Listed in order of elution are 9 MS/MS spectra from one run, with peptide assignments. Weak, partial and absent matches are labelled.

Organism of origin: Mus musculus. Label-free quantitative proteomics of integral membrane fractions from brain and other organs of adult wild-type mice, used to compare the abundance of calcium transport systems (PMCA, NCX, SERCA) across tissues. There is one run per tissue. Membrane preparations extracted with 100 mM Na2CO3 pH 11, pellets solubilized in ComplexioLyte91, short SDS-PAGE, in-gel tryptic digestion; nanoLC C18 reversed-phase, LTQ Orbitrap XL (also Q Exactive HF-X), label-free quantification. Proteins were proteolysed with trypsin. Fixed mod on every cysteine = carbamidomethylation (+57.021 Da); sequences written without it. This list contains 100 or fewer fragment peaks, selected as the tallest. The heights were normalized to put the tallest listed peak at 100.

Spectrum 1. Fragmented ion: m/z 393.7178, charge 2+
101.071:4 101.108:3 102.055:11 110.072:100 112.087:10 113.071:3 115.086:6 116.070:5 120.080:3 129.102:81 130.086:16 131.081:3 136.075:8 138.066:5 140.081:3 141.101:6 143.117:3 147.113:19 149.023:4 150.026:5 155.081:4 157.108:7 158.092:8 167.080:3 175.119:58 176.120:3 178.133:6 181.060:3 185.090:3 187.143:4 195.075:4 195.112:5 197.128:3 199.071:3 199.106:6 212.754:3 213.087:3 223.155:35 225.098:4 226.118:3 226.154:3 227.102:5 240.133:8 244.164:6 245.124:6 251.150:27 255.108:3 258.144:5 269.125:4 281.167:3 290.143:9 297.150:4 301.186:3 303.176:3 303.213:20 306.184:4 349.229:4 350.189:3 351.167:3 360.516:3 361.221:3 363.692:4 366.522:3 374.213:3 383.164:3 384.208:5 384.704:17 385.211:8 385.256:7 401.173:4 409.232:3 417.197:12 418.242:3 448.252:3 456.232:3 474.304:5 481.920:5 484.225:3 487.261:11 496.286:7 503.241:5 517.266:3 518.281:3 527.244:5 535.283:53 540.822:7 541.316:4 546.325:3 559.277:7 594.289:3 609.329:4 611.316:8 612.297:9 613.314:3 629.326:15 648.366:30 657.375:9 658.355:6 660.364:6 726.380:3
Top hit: no reliable match
Several fragments fit a peptide of similar m/z: HLSSVSR/2 at m/z 393.22, with 175.12 (y1), 251.15 (b2), 361.22 (y3), 448.25 (y4), 535.28 (y5), 611.32 (b6), 648.37 (y6)

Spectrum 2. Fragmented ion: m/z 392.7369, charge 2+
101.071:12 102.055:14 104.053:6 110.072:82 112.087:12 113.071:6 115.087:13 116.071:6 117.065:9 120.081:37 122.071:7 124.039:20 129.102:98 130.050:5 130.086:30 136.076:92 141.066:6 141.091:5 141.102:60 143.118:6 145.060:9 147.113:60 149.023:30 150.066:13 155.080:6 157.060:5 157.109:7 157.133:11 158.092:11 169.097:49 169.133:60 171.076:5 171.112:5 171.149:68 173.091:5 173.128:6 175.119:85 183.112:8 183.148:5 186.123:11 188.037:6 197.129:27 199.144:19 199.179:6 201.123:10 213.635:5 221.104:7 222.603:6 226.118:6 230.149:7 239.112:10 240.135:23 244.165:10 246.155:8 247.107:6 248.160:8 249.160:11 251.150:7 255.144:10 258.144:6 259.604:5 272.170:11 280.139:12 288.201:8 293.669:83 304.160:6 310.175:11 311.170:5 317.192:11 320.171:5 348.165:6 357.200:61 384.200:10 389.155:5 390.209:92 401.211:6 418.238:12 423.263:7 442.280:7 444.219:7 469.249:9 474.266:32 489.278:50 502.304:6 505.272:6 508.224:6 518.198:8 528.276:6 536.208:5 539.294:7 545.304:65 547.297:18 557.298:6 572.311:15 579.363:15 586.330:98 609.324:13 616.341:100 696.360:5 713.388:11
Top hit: VVPVGASR - about even, 55%; or other - about even, 45%
Marked peaks: 175.12 (y1 +R), 390.21 (y4 +GAS), 489.28 (y5 +V), 586.33 (y6 +P), 293.67 (y6^2), 199.14 (b2 +VV), 157.11 (y1-H2O), 158.09 (y1-NH3), 171.15 (a2), 112.09 (immonium R-NH3)

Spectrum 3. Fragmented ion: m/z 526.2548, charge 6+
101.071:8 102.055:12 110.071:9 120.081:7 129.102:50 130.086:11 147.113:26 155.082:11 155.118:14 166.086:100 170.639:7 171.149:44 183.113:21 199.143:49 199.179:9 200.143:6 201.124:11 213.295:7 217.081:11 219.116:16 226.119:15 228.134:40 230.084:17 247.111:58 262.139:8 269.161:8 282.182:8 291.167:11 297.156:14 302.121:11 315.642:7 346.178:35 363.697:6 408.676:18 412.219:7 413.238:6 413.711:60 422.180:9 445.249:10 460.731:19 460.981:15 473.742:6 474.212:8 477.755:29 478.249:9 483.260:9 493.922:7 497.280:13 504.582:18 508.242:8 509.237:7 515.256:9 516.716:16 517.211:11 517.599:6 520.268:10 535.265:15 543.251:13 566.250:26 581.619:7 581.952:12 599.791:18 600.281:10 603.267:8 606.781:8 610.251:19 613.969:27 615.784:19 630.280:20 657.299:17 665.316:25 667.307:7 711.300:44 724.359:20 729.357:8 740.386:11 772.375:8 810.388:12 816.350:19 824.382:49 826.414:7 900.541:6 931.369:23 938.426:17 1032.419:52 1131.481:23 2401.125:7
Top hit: no reliable match

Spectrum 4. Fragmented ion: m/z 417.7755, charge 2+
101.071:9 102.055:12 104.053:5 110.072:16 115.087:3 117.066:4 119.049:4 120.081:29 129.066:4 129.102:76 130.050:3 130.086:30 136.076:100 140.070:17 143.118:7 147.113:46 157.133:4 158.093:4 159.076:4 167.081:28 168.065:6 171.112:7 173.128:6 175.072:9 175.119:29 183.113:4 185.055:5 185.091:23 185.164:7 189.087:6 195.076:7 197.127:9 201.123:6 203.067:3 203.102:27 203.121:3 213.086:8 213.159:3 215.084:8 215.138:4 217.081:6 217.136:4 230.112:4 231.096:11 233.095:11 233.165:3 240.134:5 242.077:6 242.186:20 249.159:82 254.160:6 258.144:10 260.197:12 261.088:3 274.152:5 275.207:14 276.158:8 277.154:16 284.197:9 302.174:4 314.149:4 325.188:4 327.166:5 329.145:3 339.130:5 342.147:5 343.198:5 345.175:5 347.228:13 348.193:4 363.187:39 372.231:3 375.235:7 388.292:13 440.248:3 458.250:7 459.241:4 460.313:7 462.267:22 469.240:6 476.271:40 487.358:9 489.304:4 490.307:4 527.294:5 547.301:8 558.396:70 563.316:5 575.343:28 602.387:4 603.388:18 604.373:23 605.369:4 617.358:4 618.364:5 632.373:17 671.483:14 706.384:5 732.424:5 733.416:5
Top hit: YIAVLKK - highly likely, 90%
Molecular formula: C41H71N9O9
Marked peaks: 147.11 (y1 +K), 275.21 (y2 +K), 388.29 (y3 +L), 487.36 (y4 +V), 558.40 (y5 +A), 671.48 (y6 +I), 277.15 (b2 +YI), 348.19 (b3 +A), 129.10 (y1-H2O), 130.09 (y1-NH3), 249.16 (a2), 284.20 (internal IAV), 136.08 (immonium Y)

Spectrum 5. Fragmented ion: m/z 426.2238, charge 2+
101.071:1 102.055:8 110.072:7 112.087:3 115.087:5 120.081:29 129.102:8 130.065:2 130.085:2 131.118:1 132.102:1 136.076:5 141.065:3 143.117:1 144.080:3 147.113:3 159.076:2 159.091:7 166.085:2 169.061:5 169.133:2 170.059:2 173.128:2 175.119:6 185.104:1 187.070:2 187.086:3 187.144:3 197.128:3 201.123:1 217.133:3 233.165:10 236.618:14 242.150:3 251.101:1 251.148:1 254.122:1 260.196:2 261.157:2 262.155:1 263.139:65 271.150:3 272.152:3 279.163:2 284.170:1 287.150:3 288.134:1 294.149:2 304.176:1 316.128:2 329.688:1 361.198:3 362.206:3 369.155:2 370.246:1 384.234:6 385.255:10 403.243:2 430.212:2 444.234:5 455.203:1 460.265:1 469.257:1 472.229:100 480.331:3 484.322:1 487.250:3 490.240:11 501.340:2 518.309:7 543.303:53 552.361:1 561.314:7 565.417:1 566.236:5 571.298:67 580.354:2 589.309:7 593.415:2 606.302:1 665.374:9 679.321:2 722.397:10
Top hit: no reliable match

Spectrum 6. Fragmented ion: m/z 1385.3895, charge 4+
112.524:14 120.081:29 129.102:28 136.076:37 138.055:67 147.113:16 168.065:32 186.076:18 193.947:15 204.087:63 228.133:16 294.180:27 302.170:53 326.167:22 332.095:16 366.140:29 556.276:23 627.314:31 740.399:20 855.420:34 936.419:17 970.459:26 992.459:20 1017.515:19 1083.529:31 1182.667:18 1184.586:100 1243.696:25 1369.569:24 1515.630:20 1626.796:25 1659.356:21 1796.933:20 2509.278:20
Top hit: unassigned

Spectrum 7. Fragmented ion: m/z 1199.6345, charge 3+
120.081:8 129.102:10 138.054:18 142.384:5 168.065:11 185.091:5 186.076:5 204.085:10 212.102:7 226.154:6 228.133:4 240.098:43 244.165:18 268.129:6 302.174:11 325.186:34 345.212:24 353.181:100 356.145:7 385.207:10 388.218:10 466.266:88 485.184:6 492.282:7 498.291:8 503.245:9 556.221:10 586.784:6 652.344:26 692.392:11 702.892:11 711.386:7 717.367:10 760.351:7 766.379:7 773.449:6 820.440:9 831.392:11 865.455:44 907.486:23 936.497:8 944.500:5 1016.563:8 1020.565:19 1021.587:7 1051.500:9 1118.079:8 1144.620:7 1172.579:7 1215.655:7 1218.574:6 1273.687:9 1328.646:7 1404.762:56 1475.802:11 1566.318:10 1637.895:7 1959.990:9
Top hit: no confident match

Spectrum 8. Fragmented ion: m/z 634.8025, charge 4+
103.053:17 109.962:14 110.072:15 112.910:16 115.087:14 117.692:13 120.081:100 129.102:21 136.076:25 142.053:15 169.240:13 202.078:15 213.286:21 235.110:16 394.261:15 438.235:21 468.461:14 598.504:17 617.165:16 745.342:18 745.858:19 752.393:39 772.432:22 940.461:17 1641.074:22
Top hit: not identified

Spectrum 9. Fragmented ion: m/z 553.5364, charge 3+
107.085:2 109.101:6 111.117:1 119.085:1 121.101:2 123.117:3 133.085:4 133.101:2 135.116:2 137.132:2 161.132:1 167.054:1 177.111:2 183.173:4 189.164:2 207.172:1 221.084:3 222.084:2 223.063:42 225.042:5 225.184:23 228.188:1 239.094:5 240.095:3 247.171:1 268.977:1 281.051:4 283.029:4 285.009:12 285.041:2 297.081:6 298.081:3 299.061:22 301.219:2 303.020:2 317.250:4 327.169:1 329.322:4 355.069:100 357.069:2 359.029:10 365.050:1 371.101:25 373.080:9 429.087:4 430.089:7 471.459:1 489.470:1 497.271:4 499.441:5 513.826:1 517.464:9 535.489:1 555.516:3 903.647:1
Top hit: unassigned